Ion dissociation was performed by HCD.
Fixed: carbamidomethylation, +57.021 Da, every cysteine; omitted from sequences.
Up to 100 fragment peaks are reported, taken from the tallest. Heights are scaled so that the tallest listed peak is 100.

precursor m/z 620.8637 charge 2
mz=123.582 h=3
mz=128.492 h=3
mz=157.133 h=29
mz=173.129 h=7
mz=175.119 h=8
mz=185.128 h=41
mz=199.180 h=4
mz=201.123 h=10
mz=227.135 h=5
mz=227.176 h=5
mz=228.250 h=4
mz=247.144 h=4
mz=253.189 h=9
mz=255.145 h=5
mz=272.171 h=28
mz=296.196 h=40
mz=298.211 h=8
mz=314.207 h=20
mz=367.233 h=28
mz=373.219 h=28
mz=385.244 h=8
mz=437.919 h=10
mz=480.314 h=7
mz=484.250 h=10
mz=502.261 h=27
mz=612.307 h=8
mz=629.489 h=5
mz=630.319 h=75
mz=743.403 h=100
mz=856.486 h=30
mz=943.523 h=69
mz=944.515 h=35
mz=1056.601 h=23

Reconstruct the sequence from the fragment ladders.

The precursor at m/z 620.8637 with charge 2+ has a neutral mass of 1239.713 Da.

y ions read from the C-terminal end; the starting point is water plus a proton (19.018):
y1 175.119: +156.101 = R
y2 272.171: +97.052 = P
y3 373.219: +101.048 = T
y4 502.261: +129.042 = E
y5 630.319: +128.058 = Q
y6 743.403: +113.084 = L/I
y7 856.486: +113.083 = L/I
y8 943.523: +87.037 = S
y9 1056.601: +113.078 = L/I
What is left from the last y ion to MH+: 184.12 = a gap (could be A + L/I, in either order)

Beginning at a proton (1.007), read the b ions from the N-terminus:
b2 185.128: +184.121 = a gap (could be A + L/I, in either order)
b3 298.211: +113.083 = L/I
b4 385.244: +87.033 = S

The steps fix [184.121 Da]LSLLQETPR, where a mass stands for residues that they leave open. L = Leu or Ile.

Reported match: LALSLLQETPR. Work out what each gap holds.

184.121: LA, 184.121 by calculation
Total: 1239.719 Da calculated, 1239.713 Da from the precursor.

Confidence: 0.99
Peak assignments: 157.13 -> a2 | 173.13 -> int(LS-CO) | 175.12 -> y1 | 185.13 -> b2 | 199.18 -> int(LL-CO) | 201.12 -> int(LS) | 227.18 -> int(LL) | 255.15 -> y2-NH3 | 272.17 -> y2 | 296.20 -> int(LSL-H2O) | 298.21 -> b3 | 314.21 -> int(LSL) | 367.23 -> b4-H2O | 373.22 -> y3 | 385.24 -> b4 | 480.31 -> b5-H2O | 484.25 -> y4-H2O | 502.26 -> y4 | 612.31 -> y5-H2O | 630.32 -> y5 | 743.40 -> y6 | 856.49 -> y7 | 943.52 -> y8 | 1056.60 -> y9